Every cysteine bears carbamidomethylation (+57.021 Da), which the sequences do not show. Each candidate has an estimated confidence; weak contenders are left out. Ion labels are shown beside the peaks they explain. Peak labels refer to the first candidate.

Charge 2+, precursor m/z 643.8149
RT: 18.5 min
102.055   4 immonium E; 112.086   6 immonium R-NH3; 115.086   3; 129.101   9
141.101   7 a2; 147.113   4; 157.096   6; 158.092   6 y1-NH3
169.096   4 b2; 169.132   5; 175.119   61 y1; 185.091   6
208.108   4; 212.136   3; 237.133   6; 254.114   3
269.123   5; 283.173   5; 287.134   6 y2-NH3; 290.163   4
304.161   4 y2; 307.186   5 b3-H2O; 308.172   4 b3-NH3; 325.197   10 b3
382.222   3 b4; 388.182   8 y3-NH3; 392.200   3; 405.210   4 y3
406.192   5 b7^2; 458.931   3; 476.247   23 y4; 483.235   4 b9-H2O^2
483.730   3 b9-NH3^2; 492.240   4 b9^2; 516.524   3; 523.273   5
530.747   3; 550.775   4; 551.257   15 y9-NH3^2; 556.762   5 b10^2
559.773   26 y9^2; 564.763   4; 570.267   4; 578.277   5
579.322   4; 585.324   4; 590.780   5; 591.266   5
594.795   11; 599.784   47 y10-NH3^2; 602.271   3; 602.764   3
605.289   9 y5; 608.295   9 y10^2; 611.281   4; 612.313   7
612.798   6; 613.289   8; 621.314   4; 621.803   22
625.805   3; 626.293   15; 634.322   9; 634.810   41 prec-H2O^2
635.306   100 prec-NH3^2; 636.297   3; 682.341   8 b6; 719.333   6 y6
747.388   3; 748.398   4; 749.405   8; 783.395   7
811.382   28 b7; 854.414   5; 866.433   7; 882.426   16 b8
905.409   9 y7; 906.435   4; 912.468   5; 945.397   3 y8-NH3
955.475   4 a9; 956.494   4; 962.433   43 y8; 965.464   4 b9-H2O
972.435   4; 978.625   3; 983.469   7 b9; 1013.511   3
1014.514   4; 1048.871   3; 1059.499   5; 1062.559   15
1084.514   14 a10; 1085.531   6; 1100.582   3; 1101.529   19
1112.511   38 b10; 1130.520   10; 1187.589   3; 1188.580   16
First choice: APRGWNEATER (very high, 99%)
PTMs: none | Elemental formula: C54H83N19O18 | Calculated mass: 1285.6163 Da | Precursor error: -0.9 ppm | Intensity explained: 63% | Neutral mass: 1285.615 Da

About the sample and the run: Recorded for this sample: run type: standard. Peptide fragmentation: HCD. No biological sample was used; the peptides were synthesised.